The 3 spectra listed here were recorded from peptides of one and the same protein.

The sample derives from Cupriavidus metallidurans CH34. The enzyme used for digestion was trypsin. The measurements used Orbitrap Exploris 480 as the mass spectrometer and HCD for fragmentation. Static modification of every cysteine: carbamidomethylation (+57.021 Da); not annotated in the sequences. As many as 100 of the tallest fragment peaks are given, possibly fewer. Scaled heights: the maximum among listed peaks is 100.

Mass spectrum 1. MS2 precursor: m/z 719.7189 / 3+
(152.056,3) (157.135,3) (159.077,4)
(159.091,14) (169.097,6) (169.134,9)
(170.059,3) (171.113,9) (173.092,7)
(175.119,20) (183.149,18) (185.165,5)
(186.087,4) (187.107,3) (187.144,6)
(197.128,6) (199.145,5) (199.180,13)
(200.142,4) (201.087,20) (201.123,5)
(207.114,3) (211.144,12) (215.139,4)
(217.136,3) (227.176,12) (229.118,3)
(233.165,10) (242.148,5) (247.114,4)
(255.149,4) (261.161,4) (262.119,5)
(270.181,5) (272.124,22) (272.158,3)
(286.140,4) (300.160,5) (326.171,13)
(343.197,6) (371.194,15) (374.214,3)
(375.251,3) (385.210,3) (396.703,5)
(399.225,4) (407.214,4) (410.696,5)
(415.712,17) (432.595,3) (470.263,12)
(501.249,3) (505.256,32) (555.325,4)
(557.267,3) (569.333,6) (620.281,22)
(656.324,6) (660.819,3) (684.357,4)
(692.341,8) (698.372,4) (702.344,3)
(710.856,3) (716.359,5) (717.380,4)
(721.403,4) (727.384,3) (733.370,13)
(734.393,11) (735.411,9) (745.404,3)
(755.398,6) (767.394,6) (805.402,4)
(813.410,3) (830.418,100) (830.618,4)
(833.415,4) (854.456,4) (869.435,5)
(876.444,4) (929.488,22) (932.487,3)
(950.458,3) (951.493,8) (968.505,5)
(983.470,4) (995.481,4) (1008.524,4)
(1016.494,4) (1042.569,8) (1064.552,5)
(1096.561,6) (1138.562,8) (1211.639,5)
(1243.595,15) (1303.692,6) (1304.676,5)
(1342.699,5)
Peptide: AEAVVVEGVGGFIVPLDMGAAR
Match confidence: confident
Other possibilities: none
Fragment annotation: 169.134 = internal VP-CO, 171.113 = internal AV, 173.092 = a2, 175.119 = y1, 183.149 = internal PL-CO, 197.128 = internal VP, 199.145 = internal VV, 201.087 = b2, 201.123 = internal VE-CO, 211.144 = internal PL, 229.118 = internal VE, 233.165 = internal FI-CO, 261.161 = internal FI, 262.119 = internal GGF, 270.181 = internal AVV, 272.124 = b3, 286.140 = internal VEG, 326.171 = internal PLD, 343.197 = a4, 371.194 = b4, 374.214 = y4, 385.210 = internal VVEG, 399.225 = internal EAVV, 415.712 = y8++, 470.263 = b5, 505.256 = y5, 569.333 = b6, 620.281 = y6, 698.372 = b7, 733.370 = y7, 755.398 = b8, 830.418 = y8, 854.456 = b9, 929.488 = y9, 968.505 = b11, 1042.569 = y10, 1303.692 = y13

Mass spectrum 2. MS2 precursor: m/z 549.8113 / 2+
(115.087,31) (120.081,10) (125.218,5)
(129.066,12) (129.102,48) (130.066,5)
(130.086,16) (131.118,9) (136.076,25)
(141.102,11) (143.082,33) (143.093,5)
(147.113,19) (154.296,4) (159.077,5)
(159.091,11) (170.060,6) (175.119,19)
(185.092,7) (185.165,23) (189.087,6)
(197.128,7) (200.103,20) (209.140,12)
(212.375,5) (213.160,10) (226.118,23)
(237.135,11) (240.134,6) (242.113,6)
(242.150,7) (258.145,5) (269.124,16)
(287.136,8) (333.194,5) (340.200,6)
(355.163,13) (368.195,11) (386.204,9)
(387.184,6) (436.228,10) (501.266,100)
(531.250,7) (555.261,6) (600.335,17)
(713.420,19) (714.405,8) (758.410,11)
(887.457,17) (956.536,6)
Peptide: AAGSVIVPQEK
Match confidence: confident
Other possibilities: none
Fragment annotation: 115.087 = a2, 129.066 = internal AG, 129.102 = y1-H2O, 130.086 = y1-NH3, 143.082 = b2, 147.113 = y1, 185.165 = internal VI-CO, 197.128 = internal VP, 200.103 = b3, 213.160 = internal VI, 226.118 = internal PQ, 258.145 = y2-H2O, 269.124 = b4-H2O, 287.136 = b4, 355.163 = internal PQE, 368.195 = b5-H2O, 386.204 = b5, 387.184 = y3-NH3, 501.266 = y4, 600.335 = y5, 713.420 = y6, 956.536 = y9

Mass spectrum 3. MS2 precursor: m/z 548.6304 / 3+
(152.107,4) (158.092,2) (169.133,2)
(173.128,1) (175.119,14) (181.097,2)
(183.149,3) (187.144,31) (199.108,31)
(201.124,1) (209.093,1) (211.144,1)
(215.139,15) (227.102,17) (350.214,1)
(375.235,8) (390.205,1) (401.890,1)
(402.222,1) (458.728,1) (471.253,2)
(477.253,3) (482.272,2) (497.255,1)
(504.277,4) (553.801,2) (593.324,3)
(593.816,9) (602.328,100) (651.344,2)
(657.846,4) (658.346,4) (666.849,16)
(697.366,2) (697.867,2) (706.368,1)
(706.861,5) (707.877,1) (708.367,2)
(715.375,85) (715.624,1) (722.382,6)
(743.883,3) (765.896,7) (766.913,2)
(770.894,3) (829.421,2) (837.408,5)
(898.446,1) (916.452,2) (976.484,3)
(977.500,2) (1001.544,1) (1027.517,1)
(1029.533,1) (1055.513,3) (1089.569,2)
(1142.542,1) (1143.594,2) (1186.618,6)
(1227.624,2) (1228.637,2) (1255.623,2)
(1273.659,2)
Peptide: ITPEPIRDAFESLR
Match confidence: confident
Other possibilities: none
Fragment annotation: 158.092 = y1-NH3, 173.128 = internal SL-CO, 175.119 = y1, 181.097 = internal TP-H2O, 183.149 = internal PI-CO, 187.144 = a2, 199.108 = internal TP, 201.124 = internal SL, 209.093 = internal PE-H2O, 211.144 = internal PI, 215.139 = b2, 227.102 = internal PE, 375.235 = y3, 477.253 = y12+++, 482.272 = internal PIRD, 497.255 = y8++, 504.277 = y4, 553.801 = y9++, 593.324 = y10-H2O++, 593.816 = y10-NH3++, 602.328 = y10++, 651.344 = y5, 657.846 = y11-H2O++, 658.346 = y11-H2O++ M+1, 666.849 = y11++, 706.368 = y12-H2O++, 706.861 = y12-NH3++, 708.367 = internal PEPIRD, 715.375 = y12++, 722.382 = y6, 765.896 = y13++, 837.408 = y7, 976.484 = y8-NH3, 1089.569 = y9-NH3, 1186.618 = y10-NH3

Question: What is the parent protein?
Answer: ATP-dependent dethiobiotin synthetase BioD (bioD, Q1LS74).

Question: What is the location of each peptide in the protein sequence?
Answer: AAGSVIVPQEK (69-79), ITPEPIRDAFESLR (102-115), AEAVVVEGVGGFIVPLDMGAAR (118-139).

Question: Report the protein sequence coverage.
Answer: The coverage comes to 47 of 254 residues, or 19%.